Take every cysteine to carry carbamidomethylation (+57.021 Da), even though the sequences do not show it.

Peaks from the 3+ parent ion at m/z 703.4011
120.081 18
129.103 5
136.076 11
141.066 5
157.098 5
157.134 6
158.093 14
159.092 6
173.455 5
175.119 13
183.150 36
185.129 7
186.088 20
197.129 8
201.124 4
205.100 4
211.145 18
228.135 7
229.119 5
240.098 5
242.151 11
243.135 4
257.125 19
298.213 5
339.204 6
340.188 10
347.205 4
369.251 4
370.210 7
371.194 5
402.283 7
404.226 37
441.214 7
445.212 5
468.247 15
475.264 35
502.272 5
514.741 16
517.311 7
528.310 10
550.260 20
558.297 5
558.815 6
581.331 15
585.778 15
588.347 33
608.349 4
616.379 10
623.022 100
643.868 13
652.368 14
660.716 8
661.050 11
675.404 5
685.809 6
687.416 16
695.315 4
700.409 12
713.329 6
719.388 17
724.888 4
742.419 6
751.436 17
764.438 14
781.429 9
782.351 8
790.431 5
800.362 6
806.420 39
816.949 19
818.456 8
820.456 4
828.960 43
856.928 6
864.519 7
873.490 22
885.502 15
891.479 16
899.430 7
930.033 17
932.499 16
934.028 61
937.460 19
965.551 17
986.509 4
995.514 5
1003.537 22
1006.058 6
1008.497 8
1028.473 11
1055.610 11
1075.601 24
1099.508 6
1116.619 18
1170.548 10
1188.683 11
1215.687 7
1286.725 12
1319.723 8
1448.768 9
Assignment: AGLPIEQIAVIANMAVDKVR, probability 99%
Mods: none; Molecular formula: C93H162N26O27S; Precursor mass error: -0.4 ppm; Intensity explained: 40%
What each peak is: 158.09 y1-17 | 175.12 y1 | 242.15 b3 | 339.20 b4 | 340.19 internal PIE | 371.19 internal IEQ | 402.28 y3 | 468.25 internal PIEQ | 502.27 y9^2 | 517.31 y4 | 558.82 y10^2 | 581.33 b6 | 608.35 y11^2 | 616.38 y5 | 623.02 y17^3 | 643.87 y12^2 | 652.37 internal PIEQIA | 660.72 y18^3 | 661.05 y18^3+i | 687.42 y6 | 700.41 y13^2 | 764.44 y14^2 | 818.46 y7 | 828.96 y15^2 | 885.50 y16^2 | 932.50 y8 | 934.03 y17^2 | 986.51 y9-17 | 1003.54 y9 | 1116.62 y10 | 1215.69 y11 | 1286.73 y12
Likely also present: MPDLNAASVEAAMSMIAGTAR [z=3] - 347.21 y3 | 404.23 y4 | 475.26 y5 | 588.35 y6 | 713.33 b7 | 719.39 y7 | 800.36 b8 | 806.42 y8 | 899.43 b9 | 937.46 y9 | 1008.50 y10 | 1028.47 b10 | 1099.51 b11 | 1170.55 b12

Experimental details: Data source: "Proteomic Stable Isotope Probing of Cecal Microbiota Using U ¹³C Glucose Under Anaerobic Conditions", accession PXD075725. The sample: organism: mouse cecal microbiota; treatment: 100% U-13C glucose labelling; medium: deoxygenated M9 medium with 0.3 g/L sodium thioglycolate; setting: anaerobic incubation. For digestion, trypsin was used. Data were collected with HCD fragmentation on Orbitrap Fusion Lumos.